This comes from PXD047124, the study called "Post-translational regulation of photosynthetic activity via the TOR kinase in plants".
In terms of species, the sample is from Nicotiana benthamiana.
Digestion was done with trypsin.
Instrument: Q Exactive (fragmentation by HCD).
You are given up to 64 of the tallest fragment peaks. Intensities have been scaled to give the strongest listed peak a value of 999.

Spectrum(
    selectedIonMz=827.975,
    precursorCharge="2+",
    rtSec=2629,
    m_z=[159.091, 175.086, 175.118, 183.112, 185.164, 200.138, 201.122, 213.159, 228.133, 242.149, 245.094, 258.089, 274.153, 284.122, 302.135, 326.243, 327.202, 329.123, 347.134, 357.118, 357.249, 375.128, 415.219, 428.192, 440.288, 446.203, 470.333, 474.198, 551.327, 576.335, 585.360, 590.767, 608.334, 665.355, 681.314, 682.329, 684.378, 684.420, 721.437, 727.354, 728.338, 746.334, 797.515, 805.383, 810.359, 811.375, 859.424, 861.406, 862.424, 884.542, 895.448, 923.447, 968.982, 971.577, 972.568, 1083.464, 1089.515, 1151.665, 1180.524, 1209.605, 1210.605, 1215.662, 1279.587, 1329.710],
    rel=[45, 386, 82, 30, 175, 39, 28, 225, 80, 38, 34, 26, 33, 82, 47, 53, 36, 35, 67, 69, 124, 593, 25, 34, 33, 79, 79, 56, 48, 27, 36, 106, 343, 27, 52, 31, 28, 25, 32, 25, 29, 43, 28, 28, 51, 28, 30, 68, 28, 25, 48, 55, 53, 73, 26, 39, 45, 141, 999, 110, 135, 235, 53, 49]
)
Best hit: LVLNPM[+15.9949]SSLVDLPLK
Reliability: 99%
Modifications: oxidation on M6; Bond coverage: 10 of 14; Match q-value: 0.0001; Order not shown by the fragments: L1-V2, P5-M6, P13-K15
Peaks accounted for: 185.164 is a2, 213.159 is b2, 326.243 is b3, 327.202 is int(VLN), 357.249 is y3, 415.219 is int(SLVD), 440.288 is b4, 470.333 is y4, 576.335 is y11-CH4SO^2, 585.360 is y5, 608.334 is y11^2, 665.355 is y12^2, 684.378 is b6, 684.420 is y6, 797.515 is y7, 884.542 is y8, 971.577 is y9, 1151.665 is y11-CH4SO, 1215.662 is y11, 1329.710 is y12